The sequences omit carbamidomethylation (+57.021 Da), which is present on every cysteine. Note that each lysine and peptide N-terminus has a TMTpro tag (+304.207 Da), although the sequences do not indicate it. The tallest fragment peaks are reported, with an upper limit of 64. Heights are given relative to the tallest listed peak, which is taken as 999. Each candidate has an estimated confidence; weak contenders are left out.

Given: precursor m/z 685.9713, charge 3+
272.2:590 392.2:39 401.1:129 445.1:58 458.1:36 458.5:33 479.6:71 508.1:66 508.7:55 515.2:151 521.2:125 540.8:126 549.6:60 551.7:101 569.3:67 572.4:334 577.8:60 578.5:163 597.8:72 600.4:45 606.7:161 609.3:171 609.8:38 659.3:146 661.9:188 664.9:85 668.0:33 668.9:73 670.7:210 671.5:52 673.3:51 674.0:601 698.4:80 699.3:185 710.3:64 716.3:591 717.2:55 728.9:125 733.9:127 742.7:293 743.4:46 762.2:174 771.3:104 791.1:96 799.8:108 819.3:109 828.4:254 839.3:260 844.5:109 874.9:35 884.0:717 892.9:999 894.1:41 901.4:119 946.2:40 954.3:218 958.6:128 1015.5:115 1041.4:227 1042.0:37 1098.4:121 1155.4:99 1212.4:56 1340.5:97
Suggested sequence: SGCTEDSGGGQGSGGGEPR
Estimated confidence: very strong, 99%
Modified residues: only the fixed ones; Formula: C72[13C]7H127N25[15N]2O35S; From protein: IMP dehydrogenase (Impdh1, F6XXH9); Location: 158-176; Species: Mus musculus
Identified fragments:
892.9: b(17)(2+)
884.0: b(17)-18(2+)
674.0: y(15)(2+)
716.3: y(8)
272.2: y(2)
572.4: y(6)
742.7: b(13)(2+)
839.3: b(5)
828.4: b(16)(2+)
1041.4: b(7)
954.3: b(6)
670.7: b(11)(2+)
661.9: b(11)-18(2+)
699.3: b(12)(2+) or y(8)-17
762.2: b(14)-18(2+)
609.3: b(3) or y(14)(2+)
578.5: b(9)(2+)
606.7: b(10)(2+)
515.2: y(5)
659.3: y(7)
401.1: y(3)
733.9: b(13)-18(2+)
521.2: b(7)(2+)
1098.4: b(8)
901.4: y(10)
1015.5: y(12)
844.5: y(9)
819.3: b(16)-18(2+)
799.8: b(15)(2+)
771.3: b(14)(2+)
551.7: y(13)(2+)
1155.4: b(9)
1340.5: b(11)
791.1: b(15)-18(2+)
664.9: y(15)-18(2+)
597.8: b(10)-18(2+)
479.6: y(11)(2+)
569.3: b(9)-18(2+)
508.1: y(12)(2+)
710.3: b(4)
1212.4: b(10)
717.2: y(8) 13C
600.4: y(14)-18(2+)
392.2: b(1)
458.1: y(4)

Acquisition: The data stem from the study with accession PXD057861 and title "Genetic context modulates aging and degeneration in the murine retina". Sample species: Mus musculus. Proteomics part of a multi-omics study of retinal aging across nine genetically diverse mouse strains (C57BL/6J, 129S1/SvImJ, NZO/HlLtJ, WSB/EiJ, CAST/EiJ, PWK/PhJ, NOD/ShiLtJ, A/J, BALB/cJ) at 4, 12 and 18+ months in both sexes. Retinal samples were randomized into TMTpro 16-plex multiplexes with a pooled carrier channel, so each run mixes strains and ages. Recorded for this sample: material: retina; mixed conditions: nine mouse strains at 4, 12 and 18 months, both sexes, plus pooled carrier channel. Digestion of the proteins employed trypsin. The instrument was Orbitrap Eclipse, and the fragmentation method was CID. Expect fragment mass errors of up to 0.5 m/z.